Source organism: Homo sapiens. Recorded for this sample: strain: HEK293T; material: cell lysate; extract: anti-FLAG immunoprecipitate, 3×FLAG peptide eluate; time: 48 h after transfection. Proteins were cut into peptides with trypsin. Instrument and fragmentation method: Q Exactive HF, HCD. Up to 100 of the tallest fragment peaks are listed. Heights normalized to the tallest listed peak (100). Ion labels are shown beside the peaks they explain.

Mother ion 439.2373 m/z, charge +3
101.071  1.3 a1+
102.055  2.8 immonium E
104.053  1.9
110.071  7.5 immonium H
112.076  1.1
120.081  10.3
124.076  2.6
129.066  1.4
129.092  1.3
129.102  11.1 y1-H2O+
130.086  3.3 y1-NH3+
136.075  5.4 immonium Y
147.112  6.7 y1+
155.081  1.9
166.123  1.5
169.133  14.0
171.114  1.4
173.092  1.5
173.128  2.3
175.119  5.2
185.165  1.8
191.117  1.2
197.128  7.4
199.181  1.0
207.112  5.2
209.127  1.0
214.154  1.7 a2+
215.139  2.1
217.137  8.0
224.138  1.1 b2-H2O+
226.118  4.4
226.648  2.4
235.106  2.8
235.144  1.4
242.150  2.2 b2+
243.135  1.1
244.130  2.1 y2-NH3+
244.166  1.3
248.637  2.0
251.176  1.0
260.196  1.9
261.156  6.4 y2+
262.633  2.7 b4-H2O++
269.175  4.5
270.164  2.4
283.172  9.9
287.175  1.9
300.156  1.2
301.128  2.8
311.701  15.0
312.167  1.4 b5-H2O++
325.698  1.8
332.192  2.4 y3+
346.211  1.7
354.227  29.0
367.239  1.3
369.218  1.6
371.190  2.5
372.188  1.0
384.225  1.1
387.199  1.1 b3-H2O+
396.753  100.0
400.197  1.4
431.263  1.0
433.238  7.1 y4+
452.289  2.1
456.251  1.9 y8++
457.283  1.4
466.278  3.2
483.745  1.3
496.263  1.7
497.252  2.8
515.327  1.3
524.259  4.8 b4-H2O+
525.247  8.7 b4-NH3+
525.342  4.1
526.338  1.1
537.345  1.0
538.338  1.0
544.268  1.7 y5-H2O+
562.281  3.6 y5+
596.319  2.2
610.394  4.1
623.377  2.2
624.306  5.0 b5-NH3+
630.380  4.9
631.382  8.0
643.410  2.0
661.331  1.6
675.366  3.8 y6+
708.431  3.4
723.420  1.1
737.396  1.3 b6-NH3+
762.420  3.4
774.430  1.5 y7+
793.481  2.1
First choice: QLYHVLETANK (0.99)
Calculated monoisotopic mass: 1314.6932 Da; Cleavages seen: 9 of 10; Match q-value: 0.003; Protein's organism: Homo sapiens; Observed mass: 1314.690 Da; Residues whose order the peaks leave open: Q1-L2